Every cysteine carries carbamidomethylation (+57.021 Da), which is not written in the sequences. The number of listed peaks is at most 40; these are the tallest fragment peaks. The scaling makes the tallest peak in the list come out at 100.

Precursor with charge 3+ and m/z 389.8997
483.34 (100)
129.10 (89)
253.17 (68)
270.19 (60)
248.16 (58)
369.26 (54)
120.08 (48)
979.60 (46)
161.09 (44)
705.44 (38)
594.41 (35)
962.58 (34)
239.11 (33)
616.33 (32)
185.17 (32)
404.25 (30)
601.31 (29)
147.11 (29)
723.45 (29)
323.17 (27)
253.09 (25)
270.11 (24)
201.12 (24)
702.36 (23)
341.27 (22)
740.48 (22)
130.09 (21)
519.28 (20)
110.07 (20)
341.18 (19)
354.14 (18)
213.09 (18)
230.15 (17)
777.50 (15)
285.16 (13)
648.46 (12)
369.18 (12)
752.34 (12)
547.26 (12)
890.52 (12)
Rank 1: IRVPKEQGVAA [very strong]
Elemental formula: C51H90N16O15
Calculated monoisotopic mass: 1166.6772 Da
Cleavages seen: 5 of 10
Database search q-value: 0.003
Observed mass: 1166.677 Da
Cleavage: one end was not made by the enzyme
Peaks accounted for:
483.34 (100) (?)
129.10 (89) (?)
253.17 (68) (b2-NH3)
270.19 (60) (b2)
248.16 (58) (?)
369.26 (54) (b3)
120.08 (48) (?)
979.60 (46) (?)
161.09 (44) (y2)
705.44 (38) (b6-H2O)
594.41 (35) (b5)
962.58 (34) (?)
239.11 (33) (?)
616.33 (32) (?)
185.17 (32) (?)
404.25 (30) (?)
601.31 (29) (?)
147.11 (29) (?)
723.45 (29) (b6)
323.17 (27) (?)
253.09 (25) (?)
270.11 (24) (?)
201.12 (24) (?)
702.36 (23) (?)
341.27 (22) (a3)
740.48 (22) (?)
130.09 (21) (?)
519.28 (20) (?)
110.07 (20) (?)
341.18 (19) (?)
354.14 (18) (?)
213.09 (18) (?)
230.15 (17) (?)
777.50 (15) (?)
285.16 (13) (?)
648.46 (12) (?)
369.18 (12) (?)
752.34 (12) (?)
547.26 (12) (?)
890.52 (12) (b8-H2O)

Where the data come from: Sample species: Caenorhabditis elegans. Protein digestion was performed with chymotrypsin.